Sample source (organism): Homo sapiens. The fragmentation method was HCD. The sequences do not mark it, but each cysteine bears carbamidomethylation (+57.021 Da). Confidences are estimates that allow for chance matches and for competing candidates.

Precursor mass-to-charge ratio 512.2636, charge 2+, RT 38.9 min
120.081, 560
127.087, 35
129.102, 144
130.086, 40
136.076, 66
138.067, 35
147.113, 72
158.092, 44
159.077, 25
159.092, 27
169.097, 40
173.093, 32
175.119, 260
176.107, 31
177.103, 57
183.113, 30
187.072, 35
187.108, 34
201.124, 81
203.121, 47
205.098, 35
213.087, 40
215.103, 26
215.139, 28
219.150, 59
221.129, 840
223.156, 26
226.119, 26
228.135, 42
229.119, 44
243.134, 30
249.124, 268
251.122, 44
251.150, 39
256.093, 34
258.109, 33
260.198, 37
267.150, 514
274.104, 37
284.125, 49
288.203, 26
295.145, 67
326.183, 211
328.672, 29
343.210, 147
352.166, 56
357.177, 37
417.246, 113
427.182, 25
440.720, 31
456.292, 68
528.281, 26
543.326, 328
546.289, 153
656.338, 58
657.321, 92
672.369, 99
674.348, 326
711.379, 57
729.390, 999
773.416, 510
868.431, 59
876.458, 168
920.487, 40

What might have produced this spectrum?
1. FFGESLPAR (0.90)

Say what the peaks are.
{"y1": 175.119, "y3": 343.210, "y4": 456.292, "y5": 543.326, "y6": 672.369, "y7": 729.390, "y8": 876.458, "b2": 295.145, "b3": 352.166, "y1-NH3": 158.092, "y3-NH3": 326.183, "y7-H2O": 711.379, "a2": 267.150, "GE-CO internal": 159.077, "PA internal": 169.097, "FG-CO internal": 177.103, "SL-H2O internal": 183.113, "GE internal": 187.072, "SL internal": 201.124, "FG internal": 205.098, "GES-H2O internal": 256.093, "GES internal": 274.104, "F immonium": 120.081}
Looks chimeric with: TFVQELER (2+), giving b2 249.124, y3 417.246, y4 546.289, y5 674.348, y6 773.416, y7 920.487